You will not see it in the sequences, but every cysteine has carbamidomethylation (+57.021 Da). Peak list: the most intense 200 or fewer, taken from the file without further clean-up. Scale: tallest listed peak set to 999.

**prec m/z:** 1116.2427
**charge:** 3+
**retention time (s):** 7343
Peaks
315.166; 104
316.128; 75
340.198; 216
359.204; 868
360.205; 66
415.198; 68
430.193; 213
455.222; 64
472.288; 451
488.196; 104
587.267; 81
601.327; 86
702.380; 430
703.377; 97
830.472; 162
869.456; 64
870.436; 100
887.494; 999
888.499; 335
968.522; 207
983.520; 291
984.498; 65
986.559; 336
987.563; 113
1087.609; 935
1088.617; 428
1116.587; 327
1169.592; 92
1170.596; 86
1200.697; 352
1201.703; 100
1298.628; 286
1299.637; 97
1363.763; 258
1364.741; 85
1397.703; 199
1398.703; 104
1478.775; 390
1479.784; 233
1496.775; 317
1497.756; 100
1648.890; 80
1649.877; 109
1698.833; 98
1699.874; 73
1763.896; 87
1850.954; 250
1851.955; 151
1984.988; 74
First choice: SNIDPNKTLWEVVSDGLDYITVGKTEIPSR (confident)
Matched intensity: 87% | Neutral mass: 3345.706 Da
Assignments: 887.49: y8 | 1087.61: y10 | 359.20: y3 | 472.29: y4 | 702.38: y6 | 1088.62: y10 iso1 | 1478.78: y13 | 1200.70: y11 | 986.56: y9 | 888.50: y8 iso1 | 1496.78: b13 | 983.52: b9 | 1298.63: b11 | 1363.76: y12 | 1850.95: y17 | 1479.78: y13 iso1 | 340.20: PNK internal | 430.19: b4 | 1397.70: b12 | 830.47: y7 | 1851.96: y17 iso1 | 987.56: y9 iso1 | 1398.70: b12 iso1 | 315.17: b3 | 1201.70: y11 iso1 | 870.44: b8 | 1698.83: b15 | 1299.64: b11 iso1 | 1169.59: b10 | 1763.90: y16 | 601.33: y5 | 1170.60: b10 iso1 | 1648.89: y15 | 316.13: WE internal | 415.20: WEV internal | 360.21: y3 iso1 | 455.22: DPNK internal

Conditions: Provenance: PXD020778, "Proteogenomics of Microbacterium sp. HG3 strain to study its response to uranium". The sample originates from Microbacterium sp. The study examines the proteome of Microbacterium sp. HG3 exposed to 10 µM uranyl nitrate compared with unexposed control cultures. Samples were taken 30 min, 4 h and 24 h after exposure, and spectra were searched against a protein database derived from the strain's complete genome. Experimental condition: strain: HG3. Proteins were proteolysed with trypsin. The instrument used was Q Exactive HF.